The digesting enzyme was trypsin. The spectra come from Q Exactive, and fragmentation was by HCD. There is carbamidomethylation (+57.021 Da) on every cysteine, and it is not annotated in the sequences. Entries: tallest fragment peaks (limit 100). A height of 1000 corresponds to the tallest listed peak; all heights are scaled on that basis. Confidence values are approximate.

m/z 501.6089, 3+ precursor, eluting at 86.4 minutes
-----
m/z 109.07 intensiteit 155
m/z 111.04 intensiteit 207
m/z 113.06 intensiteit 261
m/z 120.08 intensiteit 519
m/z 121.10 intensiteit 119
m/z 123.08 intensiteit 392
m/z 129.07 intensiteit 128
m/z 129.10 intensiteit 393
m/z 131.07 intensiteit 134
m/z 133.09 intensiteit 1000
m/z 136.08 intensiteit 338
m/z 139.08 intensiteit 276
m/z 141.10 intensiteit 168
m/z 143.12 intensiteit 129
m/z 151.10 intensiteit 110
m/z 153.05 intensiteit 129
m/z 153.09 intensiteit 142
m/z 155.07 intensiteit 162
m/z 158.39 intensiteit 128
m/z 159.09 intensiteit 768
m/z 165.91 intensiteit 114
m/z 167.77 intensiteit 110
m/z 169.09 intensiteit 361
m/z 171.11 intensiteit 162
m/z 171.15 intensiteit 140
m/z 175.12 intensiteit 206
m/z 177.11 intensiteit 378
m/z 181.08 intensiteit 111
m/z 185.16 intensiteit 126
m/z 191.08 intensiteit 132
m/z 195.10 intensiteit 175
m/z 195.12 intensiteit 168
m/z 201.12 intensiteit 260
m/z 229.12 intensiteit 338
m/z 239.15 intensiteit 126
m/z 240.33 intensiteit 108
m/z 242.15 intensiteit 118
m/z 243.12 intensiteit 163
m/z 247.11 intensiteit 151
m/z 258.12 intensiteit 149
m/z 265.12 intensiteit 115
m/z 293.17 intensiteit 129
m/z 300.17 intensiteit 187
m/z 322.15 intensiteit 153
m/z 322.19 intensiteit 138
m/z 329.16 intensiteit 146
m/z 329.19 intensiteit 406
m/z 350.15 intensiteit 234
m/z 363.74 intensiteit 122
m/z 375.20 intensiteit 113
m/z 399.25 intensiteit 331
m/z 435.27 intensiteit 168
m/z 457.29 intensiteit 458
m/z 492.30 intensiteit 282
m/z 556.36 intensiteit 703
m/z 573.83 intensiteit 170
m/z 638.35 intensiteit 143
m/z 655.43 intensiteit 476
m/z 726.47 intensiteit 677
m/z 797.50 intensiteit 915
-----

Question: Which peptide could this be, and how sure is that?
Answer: GAVEYWAAVVKPGR
Estimated confidence: 99%

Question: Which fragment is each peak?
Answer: 129.07 b2 | 136.08 imm(Y) | 159.09 imm(W) | 175.12 y1 | 242.15 internal-AAV | 329.19 y3 | 363.74 y7^2 | 399.25 y8^2 | 457.29 y4 | 492.30 y9^2 | 556.36 y5 | 573.83 y10^2 | 638.35 y11^2 | 655.43 y6 | 726.47 y7 | 797.50 y8

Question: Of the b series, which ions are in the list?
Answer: b2.

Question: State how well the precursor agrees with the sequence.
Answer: Against the calculated m/z of 501.6087, the error is +0.5 ppm.